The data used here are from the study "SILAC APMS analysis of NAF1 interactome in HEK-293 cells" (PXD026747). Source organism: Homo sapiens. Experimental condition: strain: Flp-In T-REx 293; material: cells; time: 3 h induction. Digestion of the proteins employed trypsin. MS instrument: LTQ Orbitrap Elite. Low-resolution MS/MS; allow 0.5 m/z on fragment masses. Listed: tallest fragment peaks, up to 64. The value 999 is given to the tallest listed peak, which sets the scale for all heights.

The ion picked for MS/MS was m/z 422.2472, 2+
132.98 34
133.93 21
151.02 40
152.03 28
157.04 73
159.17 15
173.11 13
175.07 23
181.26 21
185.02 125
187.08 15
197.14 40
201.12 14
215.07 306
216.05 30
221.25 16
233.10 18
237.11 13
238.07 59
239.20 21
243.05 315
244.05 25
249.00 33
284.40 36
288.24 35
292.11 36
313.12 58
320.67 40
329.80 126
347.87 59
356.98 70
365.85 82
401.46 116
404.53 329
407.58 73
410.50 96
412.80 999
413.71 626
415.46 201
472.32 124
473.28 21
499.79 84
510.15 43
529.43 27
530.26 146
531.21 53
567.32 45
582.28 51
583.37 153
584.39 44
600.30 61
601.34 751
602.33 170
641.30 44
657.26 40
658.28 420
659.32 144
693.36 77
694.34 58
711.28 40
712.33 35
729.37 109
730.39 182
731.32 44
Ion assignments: y2 +HK[+4.0251] at 288.24 | y3 +L at 401.46 | y4 +A at 472.32 | y5 +E at 601.34 | y6 +E at 730.39 | y6++ at 365.85 | b2 +LE at 243.05 | b6 at 693.36 | y5-H2O at 583.37 | a2 at 215.07 | prec-H2O++ at 412.80 | y4 13C at 473.28 | y5 13C at 602.33 | y6 13C at 731.32
Match: LEEALHK[+4.0251]
Chance of being right: 99%
Modifications: a SILAC label on K7
Molecular formula: C37H58[2H]4N10O12
Calculated mass: 842.4800 Da
Precursor mass error: -0.2 ppm
Organism: Homo sapiens
Neutral mass: 842.480 Da
Order taken from the database: none